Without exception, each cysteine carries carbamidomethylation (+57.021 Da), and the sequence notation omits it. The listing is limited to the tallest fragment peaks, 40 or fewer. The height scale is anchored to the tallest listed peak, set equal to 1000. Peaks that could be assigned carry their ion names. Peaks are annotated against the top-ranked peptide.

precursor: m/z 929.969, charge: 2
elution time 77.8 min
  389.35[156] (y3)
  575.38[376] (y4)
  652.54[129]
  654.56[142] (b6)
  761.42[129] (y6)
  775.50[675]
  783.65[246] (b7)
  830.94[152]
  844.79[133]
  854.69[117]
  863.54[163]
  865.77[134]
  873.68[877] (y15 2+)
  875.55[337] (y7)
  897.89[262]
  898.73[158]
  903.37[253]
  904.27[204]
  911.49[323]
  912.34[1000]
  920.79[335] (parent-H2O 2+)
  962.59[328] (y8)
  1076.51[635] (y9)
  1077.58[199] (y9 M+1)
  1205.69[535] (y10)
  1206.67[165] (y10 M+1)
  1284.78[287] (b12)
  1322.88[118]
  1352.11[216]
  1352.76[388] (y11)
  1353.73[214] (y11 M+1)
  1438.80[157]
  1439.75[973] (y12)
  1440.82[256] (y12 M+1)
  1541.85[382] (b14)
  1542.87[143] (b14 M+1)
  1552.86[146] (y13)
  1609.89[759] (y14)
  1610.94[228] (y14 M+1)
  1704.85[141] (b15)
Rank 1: LK[+8.0142]GISFENSNGEWAYK[+8.0142], very strong
PTMs: a heavy SILAC label on K2 and a heavy SILAC label on K16; Intensity explained: 67%; Cleavages seen: 14 of 15; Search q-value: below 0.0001; Protein match: Uncharacterized protein (NWMN_0364, A0A0H3K685); Measured neutral mass: 1857.923 Da; Residues whose order the peaks leave open: G11-E12

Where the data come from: organism=Staphylococcus aureus subsp. aureus str. Newman. The protease here was trypsin. Frag. method: CID. Fragments were measured at unit resolution, so match them within 0.5 m/z.